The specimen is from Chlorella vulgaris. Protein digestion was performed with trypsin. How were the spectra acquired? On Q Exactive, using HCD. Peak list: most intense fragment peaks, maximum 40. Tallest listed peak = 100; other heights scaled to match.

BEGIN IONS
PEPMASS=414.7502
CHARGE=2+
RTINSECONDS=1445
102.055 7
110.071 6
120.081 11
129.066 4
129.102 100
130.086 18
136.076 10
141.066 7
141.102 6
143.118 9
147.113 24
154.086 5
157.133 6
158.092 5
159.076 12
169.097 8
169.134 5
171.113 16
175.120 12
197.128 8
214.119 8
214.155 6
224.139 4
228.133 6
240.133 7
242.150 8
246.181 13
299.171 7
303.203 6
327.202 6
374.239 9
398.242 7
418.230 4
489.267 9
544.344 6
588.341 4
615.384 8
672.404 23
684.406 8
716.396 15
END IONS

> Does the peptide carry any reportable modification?
Yes. Modification entry: carbamidomethylation on the N-terminus.

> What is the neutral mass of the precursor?
By the relation M = (m/z − 1.00728) × 2, M is 827.486 Da.

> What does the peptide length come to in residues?
It has 9 residues.

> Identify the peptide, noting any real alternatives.
- (+57.02)-VGAAVAGVK, 0.85

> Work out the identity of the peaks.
{"y1 +K": 147.113, "y2 +V": 246.181, "y3 +G": 303.203, "y4 +A": 374.239, "y6 +AV": 544.344, "y7 +A": 615.384, "y8 +G": 672.404, "b2 +(+57.02)-VG": 214.119, "y1-NH3": 130.086, "a1": 129.102, "int. GA": 129.066, "int. AV-CO": 143.118, "int. AV": 171.113, "int. VAG": 228.133, "int. AAV": 242.150, "int. GAAV": 299.171, "int. VAGV": 327.202}

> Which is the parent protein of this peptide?
Uncharacterized protein (D9Q98_005815, A0A9D4TWF4), residues 179 to 187.